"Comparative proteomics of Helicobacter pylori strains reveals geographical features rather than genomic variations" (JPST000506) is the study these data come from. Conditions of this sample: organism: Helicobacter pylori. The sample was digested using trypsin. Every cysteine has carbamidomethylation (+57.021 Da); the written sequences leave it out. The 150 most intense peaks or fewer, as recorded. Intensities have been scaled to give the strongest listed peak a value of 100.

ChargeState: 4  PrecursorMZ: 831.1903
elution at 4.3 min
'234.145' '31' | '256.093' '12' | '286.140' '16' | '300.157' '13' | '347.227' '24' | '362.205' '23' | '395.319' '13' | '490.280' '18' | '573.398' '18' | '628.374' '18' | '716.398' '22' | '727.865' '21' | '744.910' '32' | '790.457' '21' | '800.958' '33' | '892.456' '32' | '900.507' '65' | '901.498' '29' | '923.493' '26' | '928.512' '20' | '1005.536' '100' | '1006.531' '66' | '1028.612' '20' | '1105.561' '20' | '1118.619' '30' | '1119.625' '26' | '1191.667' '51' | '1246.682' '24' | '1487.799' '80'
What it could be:
1. LGVEAEVHGIIGATENMIGPAAYKPDDILISK (probable, 90%)
Elemental formula: C148H241N37O47S
Calculated mass: 3320.7326 Da
Precursor error: -0.2 ppm
Protein match: Cytosol aminopeptidase (pepA, O25294)
Neutral mass: 3320.732 Da
Order not fixed by the main ion series: L1-G9, G12-A13, T14-E15, N16-M17, G19-A22, P25-D27, S31-K32
Peak labels: 234.145 y2, 286.140 internal GVE, 300.157 internal VEA, 347.227 y3, 573.398 y5, 800.958 y15(2+), 892.456 b9, 900.507 y8, 923.493 y17(2+), 1005.536 b10, 1006.531 b10 13C, 1028.612 y9, 1118.619 b11, 1119.625 b11 13C, 1191.667 y10, 1246.682 b13, 1487.799 y14